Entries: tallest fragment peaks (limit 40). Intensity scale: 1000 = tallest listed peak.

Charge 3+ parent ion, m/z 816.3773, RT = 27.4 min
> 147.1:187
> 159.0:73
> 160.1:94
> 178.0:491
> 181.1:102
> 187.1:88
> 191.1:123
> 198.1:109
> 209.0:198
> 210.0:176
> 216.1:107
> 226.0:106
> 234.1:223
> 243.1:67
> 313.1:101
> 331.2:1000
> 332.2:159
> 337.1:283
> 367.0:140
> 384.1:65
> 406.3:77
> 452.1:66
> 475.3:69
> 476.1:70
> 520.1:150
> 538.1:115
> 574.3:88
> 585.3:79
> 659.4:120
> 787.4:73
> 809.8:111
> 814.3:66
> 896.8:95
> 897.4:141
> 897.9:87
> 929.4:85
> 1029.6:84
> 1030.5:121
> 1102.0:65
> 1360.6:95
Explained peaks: 147.1 (y1); 234.1 (y2); 331.2 (y3); 659.4 (y6); 787.4 (y7); 1029.6 (y9); 1360.6 (y12); 809.8 (y14++); 897.4 (y16++); 178.0 (b3++); 216.1 (y2-H2O); 313.1 (y3-H2O); 1102.0 (y20-H2O++); 209.0 (b2-H2O); 337.1 (b3-H2O); 452.1 (b4-NH3); 538.1 (b5-H2O)
Ranking:
* EPQNSVSSEETDDNKQNTLPSK (0.90)
Calculated monoisotopic mass: 2446.1096 Da | Precursor mass error: +0.2 ppm | Bond coverage: 10 of 21 | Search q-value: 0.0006 | Peptide ends: one end was not made by the enzyme

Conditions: Protein digestion was performed with trypsin. Which fragmentation method? HCD. The fragment scans are low resolution (about ±0.5 m/z).